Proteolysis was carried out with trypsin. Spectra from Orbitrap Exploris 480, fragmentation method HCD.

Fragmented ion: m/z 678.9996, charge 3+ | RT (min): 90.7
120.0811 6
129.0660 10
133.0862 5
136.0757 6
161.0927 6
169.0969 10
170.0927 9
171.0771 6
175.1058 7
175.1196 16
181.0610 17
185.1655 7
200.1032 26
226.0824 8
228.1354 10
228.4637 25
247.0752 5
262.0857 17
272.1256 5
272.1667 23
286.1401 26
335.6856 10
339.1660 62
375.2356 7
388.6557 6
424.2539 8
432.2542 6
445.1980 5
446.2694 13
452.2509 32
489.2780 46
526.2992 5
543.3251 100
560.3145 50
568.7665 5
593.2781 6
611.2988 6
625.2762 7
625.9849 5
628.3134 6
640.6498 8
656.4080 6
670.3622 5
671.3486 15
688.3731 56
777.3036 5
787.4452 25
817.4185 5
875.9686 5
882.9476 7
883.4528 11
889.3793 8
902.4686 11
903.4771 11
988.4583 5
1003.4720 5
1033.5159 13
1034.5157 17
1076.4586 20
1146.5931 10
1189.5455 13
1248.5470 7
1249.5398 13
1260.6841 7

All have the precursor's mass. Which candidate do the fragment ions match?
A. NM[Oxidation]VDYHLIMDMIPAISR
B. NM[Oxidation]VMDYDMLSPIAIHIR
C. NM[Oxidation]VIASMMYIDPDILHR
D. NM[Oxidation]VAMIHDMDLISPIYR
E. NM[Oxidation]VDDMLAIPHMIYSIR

A fits best.

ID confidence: 0.99
Peak identities:
543.3251,y5
787.4452,y7
272.1667,y5²⁺
262.0857,b2
175.1196,y1
1033.5159,y9
446.2694,y4
903.4771,y8 13C
902.4686,y8
1146.5931,y10
889.3793,b7
1248.5470,b10
375.2356,y3
136.0757,imm(Y)
388.6557,b6²⁺
656.4080,y6
445.1980,b7²⁺
526.2992,y5-NH3